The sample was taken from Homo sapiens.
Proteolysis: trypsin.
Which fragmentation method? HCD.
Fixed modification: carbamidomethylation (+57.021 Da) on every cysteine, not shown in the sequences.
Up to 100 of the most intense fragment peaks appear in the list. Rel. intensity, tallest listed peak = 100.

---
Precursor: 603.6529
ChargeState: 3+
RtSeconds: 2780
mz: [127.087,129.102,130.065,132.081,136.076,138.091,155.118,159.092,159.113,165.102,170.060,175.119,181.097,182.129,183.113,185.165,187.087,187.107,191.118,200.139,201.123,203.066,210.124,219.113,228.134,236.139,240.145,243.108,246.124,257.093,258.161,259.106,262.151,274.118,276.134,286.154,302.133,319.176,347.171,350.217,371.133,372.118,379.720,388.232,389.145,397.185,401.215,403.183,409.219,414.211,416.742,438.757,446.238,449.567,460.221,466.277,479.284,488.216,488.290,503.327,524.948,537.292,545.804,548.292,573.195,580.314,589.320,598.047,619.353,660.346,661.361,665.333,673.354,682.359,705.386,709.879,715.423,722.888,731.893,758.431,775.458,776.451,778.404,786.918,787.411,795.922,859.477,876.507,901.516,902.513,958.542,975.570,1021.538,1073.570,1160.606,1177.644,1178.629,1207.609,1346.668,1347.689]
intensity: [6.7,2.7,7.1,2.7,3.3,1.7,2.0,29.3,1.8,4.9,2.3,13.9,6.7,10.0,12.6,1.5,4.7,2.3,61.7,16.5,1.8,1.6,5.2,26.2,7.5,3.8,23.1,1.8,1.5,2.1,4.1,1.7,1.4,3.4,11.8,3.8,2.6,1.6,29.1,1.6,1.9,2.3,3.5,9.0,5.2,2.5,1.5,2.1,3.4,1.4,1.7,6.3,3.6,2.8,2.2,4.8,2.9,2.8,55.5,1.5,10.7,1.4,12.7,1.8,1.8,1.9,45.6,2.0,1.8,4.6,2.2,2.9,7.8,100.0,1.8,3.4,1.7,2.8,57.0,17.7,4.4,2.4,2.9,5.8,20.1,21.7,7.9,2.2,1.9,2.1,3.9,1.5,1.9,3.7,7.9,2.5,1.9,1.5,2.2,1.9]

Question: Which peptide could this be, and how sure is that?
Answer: AFQVWSDVTPLRFSR
Assignment confidence: 0.99
Not ruled out: -

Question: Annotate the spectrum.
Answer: y(11)^2 at 682.359, a(2) at 191.118, y(12)^2 at 731.893, y(8)^2 at 488.290, y(10)^2 at 589.320, W immonium at 159.092, b(3) at 347.171, b(2) at 219.113, y(13)^2 at 795.922, y(13)-NH3^2 at 787.411, y(6)-NH3 at 758.431, int. QV-CO at 200.139, y(1) at 175.119, y(9)^2 at 545.804, int. VT-H2O at 183.113, int. FQ at 276.134, y(6)^2 at 388.232, y(7)-NH3 at 859.477, y(10)-NH3 at 1160.606, y(11)-H2O^2 at 673.354, int. QV at 228.134, y(7)^2 at 438.757, y(13)-H2O^2 at 786.918, int. WSD at 389.145, y(6) at 775.458, int. VW-CO at 258.161, y(8)-NH3 at 958.542, int. VW at 286.154, y(9)-NH3 at 1073.570, b(4) at 446.238, y(6)-NH3^2 at 379.720, int. WS at 274.118, y(3) at 409.219, y(8)-H2O^2 at 479.284, int. VWSD at 488.216, y(12)-H2O^2 at 722.888, int. SDV at 302.133, y(7) at 876.507, int. SDVT at 403.183, int. WSD-H2O at 371.133, y(10)-H2O^2 at 580.314, y(4)-NH3 at 548.292, int. VT at 201.123, a(3) at 319.176, int. SD at 203.066, y(8) at 975.570, int. WS-CO at 246.124, int. QVW at 414.211, y(9)-NH3^2 at 537.292, y(2) at 262.151

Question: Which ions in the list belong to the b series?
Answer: b2, b3 and b4.

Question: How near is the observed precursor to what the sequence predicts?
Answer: Theoretical m/z 603.6529; mass error 0.0 ppm.

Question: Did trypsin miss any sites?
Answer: It contains 1, located after R12.

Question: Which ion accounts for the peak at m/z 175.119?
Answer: The ion y(1) accounts for m/z 175.119: the last residue (R), charge 1+.